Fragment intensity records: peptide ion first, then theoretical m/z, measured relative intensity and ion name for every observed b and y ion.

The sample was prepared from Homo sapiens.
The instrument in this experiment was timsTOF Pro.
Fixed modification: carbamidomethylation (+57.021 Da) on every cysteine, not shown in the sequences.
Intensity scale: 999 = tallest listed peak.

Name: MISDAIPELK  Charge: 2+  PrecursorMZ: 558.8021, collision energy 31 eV
245.1318 56 b_2
260.1969 74 y_2
332.1638 32 b_3
389.2395 62 y_3
447.1908 54 b_4
486.2922 999 y_4
518.2279 145 b_5
599.3763 102 y_5
631.3120 42 b_6
670.4134 164 y_6
728.3647 20 b_7
785.4404 143 y_7
857.4073 15 b_8
872.4724 589 y_8
985.5565 102 y_9

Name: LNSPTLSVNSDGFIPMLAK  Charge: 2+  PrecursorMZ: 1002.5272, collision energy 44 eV
228.1343 999 b_2
315.1663 579 b_3
331.2340 458 y_3
462.2745 616 y_4
559.3272 699 y_5
626.3508 759 b_6
812.4512 338 b_8
876.5012 481 y_8
926.4942 293 b_9
991.5281 849 y_9
1078.5602 143 y_10
1192.6030 766 y_11
1291.6715 90 y_12
1332.6431 751 b_13
1378.7035 428 y_13
1445.7271 376 b_14
1673.8203 533 b_16

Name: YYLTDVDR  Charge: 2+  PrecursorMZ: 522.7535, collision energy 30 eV
327.1339 335 b_2
389.2143 517 y_3
504.2412 590 y_4
605.2889 715 y_5
718.3730 999 y_6
881.4363 380 y_7

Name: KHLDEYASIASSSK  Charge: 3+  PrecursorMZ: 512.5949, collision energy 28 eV
321.1768 999 y_3
429.2112 770 b_7++
479.2460 674 y_5
592.3301 548 y_6
623.3148 259 b_5
679.3621 607 y_7
750.3992 155 y_8
786.3781 503 b_6
857.4152 363 b_7
944.4472 133 b_8

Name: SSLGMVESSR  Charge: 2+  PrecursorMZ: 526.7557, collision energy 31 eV
345.1768 791 b_4
478.2256 554 y_4
577.2940 941 y_5
708.3345 467 y_6
765.3560 791 y_7
791.3604 999 b_8
878.4400 295 y_8

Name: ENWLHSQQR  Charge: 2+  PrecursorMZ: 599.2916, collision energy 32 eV
244.0928 155 b_2
430.1721 307 b_3
431.2361 238 y_3
518.2681 340 y_4
543.2562 366 b_4
655.3270 999 y_5
680.3151 271 b_5
767.3471 159 b_6
768.4111 281 y_6
895.4057 155 b_7
954.4904 205 y_7

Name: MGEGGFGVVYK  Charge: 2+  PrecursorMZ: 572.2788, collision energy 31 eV
310.1761 764 y_2
409.2445 257 y_3
565.3344 598 y_5
769.4243 764 y_7
826.4457 999 y_8
997.4448 484 b_10
1012.5098 689 y_10

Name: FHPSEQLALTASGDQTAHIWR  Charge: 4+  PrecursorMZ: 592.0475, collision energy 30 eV
285.1346 625 b_2
361.1983 571 y_2
474.2823 449 y_3
542.2701 700 y_9++
585.7861 985 y_10++
598.2620 449 b_5
611.3412 211 y_4
621.3047 999 y_11++
671.8286 489 y_12++
726.3206 537 b_6
783.4260 775 y_6
839.4046 503 b_7
910.4418 428 b_8
1083.5330 299 y_9
1170.5651 333 y_10
1339.6641 360 b_13

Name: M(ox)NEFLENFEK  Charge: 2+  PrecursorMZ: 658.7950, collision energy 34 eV
262.0856 314 b_2
391.1282 999 b_3
423.2238 236 y_3
537.2667 319 y_4
538.1966 357 b_4
666.3093 304 y_5
779.3934 420 y_6
780.3232 179 b_6
894.3662 188 b_7
926.4618 290 y_7
1055.5044 420 y_8
1169.5474 203 y_9

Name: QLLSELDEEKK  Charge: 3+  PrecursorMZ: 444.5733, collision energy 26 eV
267.1501 474 y_4++
275.2078 762 y_2
355.2340 463 b_3
381.2056 711 y_6++
404.2504 695 y_3
445.7269 644 y_7++
489.2429 556 y_8++
533.2930 319 y_4
571.3086 494 b_5
602.3270 443 y_10++
648.3199 999 y_5
684.3926 834 b_6
761.4039 932 y_6
890.4465 494 y_7
977.4786 510 y_8

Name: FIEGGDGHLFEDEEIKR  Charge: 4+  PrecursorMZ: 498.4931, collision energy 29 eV
390.2024 999 b_3
416.2980 84 y_3
533.2642 965 y_8++
545.3406 218 y_4
658.3357 772 y_10++
674.3832 470 y_5
744.3599 848 y_12++
789.4101 504 y_6
801.3813 923 y_14++
813.3526 756 b_8
918.4527 621 y_7
1065.5211 445 y_8
1178.6052 781 y_9
1315.6641 512 y_10